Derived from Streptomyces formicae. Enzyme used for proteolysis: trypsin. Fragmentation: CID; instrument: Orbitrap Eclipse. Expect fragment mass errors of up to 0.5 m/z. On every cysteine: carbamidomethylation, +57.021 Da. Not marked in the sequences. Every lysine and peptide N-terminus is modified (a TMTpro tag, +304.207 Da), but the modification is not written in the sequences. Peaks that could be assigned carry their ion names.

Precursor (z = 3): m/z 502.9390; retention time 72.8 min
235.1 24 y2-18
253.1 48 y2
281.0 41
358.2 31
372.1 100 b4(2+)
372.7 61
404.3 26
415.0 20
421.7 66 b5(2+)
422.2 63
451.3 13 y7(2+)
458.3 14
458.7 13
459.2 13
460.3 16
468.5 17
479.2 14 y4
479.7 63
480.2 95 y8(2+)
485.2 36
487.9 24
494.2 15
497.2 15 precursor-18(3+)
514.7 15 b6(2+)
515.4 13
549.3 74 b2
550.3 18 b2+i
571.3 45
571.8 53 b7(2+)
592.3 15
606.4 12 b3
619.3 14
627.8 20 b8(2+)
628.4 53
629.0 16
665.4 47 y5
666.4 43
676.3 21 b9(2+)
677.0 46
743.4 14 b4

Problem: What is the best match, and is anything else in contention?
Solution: EDGHVWLLPH - 0.99

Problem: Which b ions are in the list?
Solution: b2, b3, b4, b5, b6, b7, b8 and b9.